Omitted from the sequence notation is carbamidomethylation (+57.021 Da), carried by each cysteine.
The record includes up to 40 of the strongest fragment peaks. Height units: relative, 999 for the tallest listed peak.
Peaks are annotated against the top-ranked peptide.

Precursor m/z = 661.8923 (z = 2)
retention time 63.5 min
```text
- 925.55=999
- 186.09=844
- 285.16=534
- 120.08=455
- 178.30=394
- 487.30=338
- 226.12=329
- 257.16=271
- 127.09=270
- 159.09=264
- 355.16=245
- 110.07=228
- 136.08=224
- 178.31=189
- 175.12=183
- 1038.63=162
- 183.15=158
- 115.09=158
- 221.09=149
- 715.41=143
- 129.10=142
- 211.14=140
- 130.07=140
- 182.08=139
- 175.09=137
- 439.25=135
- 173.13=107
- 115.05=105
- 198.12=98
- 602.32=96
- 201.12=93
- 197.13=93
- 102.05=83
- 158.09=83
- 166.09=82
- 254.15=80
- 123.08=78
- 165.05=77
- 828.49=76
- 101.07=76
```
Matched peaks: 175.12 = y1, 487.30 = y4, 602.32 = y5, 715.41 = y6, 828.49 = y7, 925.55 = y8, 1038.63 = y9, 115.05 = b1, 186.09 = b2, 285.16 = b3, 158.09 = a2, 257.16 = a3, 183.15 = internal IP-CO, 211.14 = internal IP, 439.25 = internal PLLD, 101.07 = imm Q
Hits:
  [Carbamyl]-AAVIPLLDLAQR	85%
Modifications: carbamylation on the N-terminus | Chemical formula: C59H103N17O17 | Mass error: -1.3 ppm | Bond coverage: 9 of 11 | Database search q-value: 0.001 | Observed mass: 1321.770 Da

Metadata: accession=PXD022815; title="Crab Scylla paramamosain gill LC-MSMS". The material is from Scylla paramamosain. Protein cleavage by trypsin. The instrument was Orbitrap Fusion Lumos, and the fragmentation method was HCD.